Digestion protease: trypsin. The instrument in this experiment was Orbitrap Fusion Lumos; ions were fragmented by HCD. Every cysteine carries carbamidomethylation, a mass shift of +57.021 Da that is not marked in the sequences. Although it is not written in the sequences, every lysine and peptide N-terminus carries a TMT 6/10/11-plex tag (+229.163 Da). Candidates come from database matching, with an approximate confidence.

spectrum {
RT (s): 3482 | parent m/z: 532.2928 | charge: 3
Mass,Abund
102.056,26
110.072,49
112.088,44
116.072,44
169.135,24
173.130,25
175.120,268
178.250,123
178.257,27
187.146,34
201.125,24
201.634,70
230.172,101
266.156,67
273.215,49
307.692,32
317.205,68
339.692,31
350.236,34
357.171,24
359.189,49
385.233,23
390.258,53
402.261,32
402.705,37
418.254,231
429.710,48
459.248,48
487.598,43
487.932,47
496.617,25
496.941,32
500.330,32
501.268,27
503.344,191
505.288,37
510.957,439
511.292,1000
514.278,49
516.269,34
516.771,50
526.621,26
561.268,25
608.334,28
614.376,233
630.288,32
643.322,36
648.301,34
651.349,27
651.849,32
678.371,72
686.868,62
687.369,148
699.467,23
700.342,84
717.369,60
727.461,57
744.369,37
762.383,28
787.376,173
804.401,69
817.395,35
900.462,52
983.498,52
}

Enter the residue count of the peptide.
12 residues in total.

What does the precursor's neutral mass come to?
Multiplying (m/z − 1.00728) by 3 gives a neutral mass of 1593.857 Da.

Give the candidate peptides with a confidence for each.
STIM[+15.9949]LSGEEARR
Match probability: 99%
Other contenders: none

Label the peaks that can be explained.
510.96 is precursor-CH4SO+++, 175.12 is y1, 614.38 is b4-CH4SO, 418.25 is b2, 503.34 is a3, 787.38 is y7-NH3, 230.17 is whole tag, 700.34 is y6-NH3, 678.37 is b4, 201.63 is y3++, 804.40 is y7, 317.21 is b1, 266.16 is y4++, 717.37 is y6, 727.46 is b5-CH4SO, 390.26 is a2, 900.46 is y8-NH3, 359.19 is y6++, 514.28 is y4-NH3, 459.25 is y8++, 112.09 is immonium R-NH3, 402.71 is y7++, 643.32 is y5-NH3, 402.26 is y3, 102.06 is immonium E, 385.23 is y3-NH3

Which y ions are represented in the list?
y1, y3, y4, y6, y7 and y8.

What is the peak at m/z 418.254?
The signal at m/z 418.254 corresponds to b2, namely the first 2 residues (ST), charge 1+.

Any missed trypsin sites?
After R11; 1 in total.